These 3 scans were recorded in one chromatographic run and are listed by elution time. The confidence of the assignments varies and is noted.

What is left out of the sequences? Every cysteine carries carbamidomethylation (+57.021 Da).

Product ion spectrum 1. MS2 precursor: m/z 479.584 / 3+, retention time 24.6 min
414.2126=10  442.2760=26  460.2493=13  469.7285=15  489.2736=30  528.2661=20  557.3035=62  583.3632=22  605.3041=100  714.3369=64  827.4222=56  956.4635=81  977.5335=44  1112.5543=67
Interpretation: NLPGVELCHVE(me)R - 70%; NLPGVELCHVER(me) - 15%; none of these - 15%
Peak assignments under the best match: 414.2126 = y6(2+), 469.7285 = y7-18(2+), 528.2661 = y8(2+), 605.3041 = y10(2+), 714.3369 = y5, 827.4222 = y6, 956.4635 = y7, 1112.5543 = y9

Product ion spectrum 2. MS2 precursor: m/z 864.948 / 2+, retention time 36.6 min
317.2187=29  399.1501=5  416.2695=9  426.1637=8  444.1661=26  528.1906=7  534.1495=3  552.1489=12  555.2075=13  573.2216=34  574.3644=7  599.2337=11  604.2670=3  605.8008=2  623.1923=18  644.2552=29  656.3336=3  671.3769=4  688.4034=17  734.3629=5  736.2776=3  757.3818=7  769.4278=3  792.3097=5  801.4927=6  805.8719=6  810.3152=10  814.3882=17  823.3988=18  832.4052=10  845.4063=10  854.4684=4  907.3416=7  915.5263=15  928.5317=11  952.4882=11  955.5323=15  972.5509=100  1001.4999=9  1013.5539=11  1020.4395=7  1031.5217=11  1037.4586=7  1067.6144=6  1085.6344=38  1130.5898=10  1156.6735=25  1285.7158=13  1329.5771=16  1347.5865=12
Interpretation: (fo)-QSAEEAIGNLNGTVIGK - 80%; QS(fo)AEEAIGNLNGTVIGK - 5%
Peak assignments under the best match: 317.2187 = y3, 426.1637 = b4-18, 444.1661 = b4, 555.2075 = b5-18, 573.2216 = b5, 574.3644 = y6, 644.2552 = b6, 671.3769 = y7-17, 688.4034 = y7, 801.4927 = y8, 915.5263 = y9, 955.5323 = y10-17, 972.5509 = y10, 1067.6144 = y11-18, 1085.6344 = y11, 1156.6735 = y12, 1285.7158 = y13

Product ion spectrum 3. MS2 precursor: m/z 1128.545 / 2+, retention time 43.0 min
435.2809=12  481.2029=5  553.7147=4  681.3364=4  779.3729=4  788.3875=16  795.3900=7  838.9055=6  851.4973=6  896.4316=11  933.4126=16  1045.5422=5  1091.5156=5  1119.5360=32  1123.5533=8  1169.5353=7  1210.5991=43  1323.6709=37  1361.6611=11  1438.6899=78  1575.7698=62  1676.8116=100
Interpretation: no peptide assigned

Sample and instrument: Organism of origin: Arabidopsis thaliana. Recorded for this sample: material: rosette leaf, StrepTactin affinity eluate. Enzymatic digestion was performed using trypsin. The instrument was Q Exactive.